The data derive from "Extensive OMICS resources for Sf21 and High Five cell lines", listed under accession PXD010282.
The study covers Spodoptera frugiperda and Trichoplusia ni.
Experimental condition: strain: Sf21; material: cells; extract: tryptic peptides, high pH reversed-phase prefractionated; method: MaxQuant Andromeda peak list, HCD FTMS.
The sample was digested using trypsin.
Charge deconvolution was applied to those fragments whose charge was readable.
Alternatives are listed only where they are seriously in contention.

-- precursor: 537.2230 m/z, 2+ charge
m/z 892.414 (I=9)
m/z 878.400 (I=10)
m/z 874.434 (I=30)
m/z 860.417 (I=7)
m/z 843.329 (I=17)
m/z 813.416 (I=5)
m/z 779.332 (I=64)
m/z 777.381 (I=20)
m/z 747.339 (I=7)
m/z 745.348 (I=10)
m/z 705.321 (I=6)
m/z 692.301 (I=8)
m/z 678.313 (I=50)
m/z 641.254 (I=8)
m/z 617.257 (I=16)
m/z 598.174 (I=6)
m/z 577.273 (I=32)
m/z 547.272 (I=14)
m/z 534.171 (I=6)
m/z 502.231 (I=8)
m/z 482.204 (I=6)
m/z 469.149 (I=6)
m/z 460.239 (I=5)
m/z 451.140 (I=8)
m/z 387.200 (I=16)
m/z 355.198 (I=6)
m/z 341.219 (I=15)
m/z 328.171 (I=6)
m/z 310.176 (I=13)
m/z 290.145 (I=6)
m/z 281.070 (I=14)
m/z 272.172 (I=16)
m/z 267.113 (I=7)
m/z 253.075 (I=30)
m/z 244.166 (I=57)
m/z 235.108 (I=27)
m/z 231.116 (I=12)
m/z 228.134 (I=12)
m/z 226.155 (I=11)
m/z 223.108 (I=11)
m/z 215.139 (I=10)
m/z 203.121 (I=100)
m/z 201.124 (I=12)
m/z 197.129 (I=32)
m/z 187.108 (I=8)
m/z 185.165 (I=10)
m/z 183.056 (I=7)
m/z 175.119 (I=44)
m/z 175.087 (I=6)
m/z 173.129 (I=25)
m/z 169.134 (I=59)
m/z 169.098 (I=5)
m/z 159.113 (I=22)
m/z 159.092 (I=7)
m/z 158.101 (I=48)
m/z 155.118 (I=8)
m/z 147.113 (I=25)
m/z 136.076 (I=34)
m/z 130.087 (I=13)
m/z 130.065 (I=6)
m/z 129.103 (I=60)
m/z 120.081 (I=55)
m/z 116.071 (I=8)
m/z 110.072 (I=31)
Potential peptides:
* MVSDGM[Oxidation]FDR - 0.90
Formula: C43H68N12O16S2; Calculated mass: 1072.4318 Da; Error: -0.3 ppm; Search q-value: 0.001; Source protein: Uncharacterized protein LOC118279006 (LOC118279006, A0A9R0F3W3); Taxon: Spodoptera frugiperda; Precursor neutral mass: 1072.431 Da; Order taken from the database: M1-V2, S3-F7
Identified fragments:
m/z 892.414 (I=9) "unknown"
m/z 878.400 (I=10) "y8-64"
m/z 874.434 (I=30) "unknown"
m/z 860.417 (I=7) "unknown"
m/z 843.329 (I=17) "y7"
m/z 813.416 (I=5) "unknown"
m/z 779.332 (I=64) "y7-64"
m/z 777.381 (I=20) "unknown"
m/z 747.339 (I=7) "unknown"
m/z 745.348 (I=10) "unknown"
m/z 705.321 (I=6) "unknown"
m/z 692.301 (I=8) "y6-64"
m/z 678.313 (I=50) "unknown"
m/z 641.254 (I=8) "unknown"
m/z 617.257 (I=16) "unknown"
m/z 598.174 (I=6) "unknown"
m/z 577.273 (I=32) "y5-64"
m/z 547.272 (I=14) "unknown"
m/z 534.171 (I=6) "unknown"
m/z 502.231 (I=8) "unknown"
m/z 482.204 (I=6) "unknown"
m/z 469.149 (I=6) "unknown"
m/z 460.239 (I=5) "unknown"
m/z 451.140 (I=8) "unknown"
m/z 387.200 (I=16) "unknown"
m/z 355.198 (I=6) "unknown"
m/z 341.219 (I=15) "unknown"
m/z 328.171 (I=6) "unknown"
m/z 310.176 (I=13) "unknown"
m/z 290.145 (I=6) "y2"
m/z 281.070 (I=14) "unknown"
m/z 272.172 (I=16) "unknown"
m/z 267.113 (I=7) "unknown"
m/z 253.075 (I=30) "unknown"
m/z 244.166 (I=57) "unknown"
m/z 235.108 (I=27) "unknown"
m/z 231.116 (I=12) "b2"
m/z 228.134 (I=12) "unknown"
m/z 226.155 (I=11) "unknown"
m/z 223.108 (I=11) "unknown"
m/z 215.139 (I=10) "unknown"
m/z 203.121 (I=100) "a2"
m/z 201.124 (I=12) "unknown"
m/z 197.129 (I=32) "unknown"
m/z 187.108 (I=8) "unknown"
m/z 185.165 (I=10) "unknown"
m/z 183.056 (I=7) "unknown"
m/z 175.119 (I=44) "y1"
m/z 175.087 (I=6) "unknown"
m/z 173.129 (I=25) "unknown"
m/z 169.134 (I=59) "unknown"
m/z 169.098 (I=5) "unknown"
m/z 159.113 (I=22) "unknown"
m/z 159.092 (I=7) "unknown"
m/z 158.101 (I=48) "unknown"
m/z 155.118 (I=8) "unknown"
m/z 147.113 (I=25) "unknown"
m/z 136.076 (I=34) "unknown"
m/z 130.087 (I=13) "unknown"
m/z 130.065 (I=6) "unknown"
m/z 129.103 (I=60) "unknown"
m/z 120.081 (I=55) "Imm-F"
m/z 116.071 (I=8) "unknown"
m/z 110.072 (I=31) "unknown"